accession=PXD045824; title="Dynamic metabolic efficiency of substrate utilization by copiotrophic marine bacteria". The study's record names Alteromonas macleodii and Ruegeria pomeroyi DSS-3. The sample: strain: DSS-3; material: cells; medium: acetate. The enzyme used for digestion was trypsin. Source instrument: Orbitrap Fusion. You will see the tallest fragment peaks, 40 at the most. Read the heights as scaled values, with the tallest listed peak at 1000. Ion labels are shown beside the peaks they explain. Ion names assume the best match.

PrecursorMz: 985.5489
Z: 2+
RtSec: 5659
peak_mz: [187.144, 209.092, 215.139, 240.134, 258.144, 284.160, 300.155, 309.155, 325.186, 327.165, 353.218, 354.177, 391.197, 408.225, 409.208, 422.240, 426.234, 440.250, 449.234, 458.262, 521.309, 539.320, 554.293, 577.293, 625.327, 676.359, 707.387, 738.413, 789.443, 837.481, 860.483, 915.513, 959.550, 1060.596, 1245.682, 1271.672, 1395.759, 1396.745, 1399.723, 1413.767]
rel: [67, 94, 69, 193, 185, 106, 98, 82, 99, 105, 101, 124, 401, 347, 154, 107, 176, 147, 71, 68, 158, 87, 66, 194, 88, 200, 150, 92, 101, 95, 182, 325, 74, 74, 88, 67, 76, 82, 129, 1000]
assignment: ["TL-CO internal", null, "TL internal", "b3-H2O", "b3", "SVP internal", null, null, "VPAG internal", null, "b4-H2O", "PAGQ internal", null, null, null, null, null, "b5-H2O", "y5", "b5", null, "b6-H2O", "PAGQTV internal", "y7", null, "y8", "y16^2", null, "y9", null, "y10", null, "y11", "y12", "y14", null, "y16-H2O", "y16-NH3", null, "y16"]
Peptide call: GVTLSVPAGQTVAIVGATGSGK
Chance of being right: 0.99
Other candidates: none in contention
Chemical formula: C85H148N24O29
Calculated mass: 1969.0844 Da
Backbone bonds with an ion: 11 of 21
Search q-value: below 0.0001
From protein: ABC transporter, ATP-binding/permease protein (SPO2335, Q5LQZ7)
Order not fixed by the main ion series: G1-T3, L4-S5, P7-A8, G9-Q10, G16-A17, T18-K22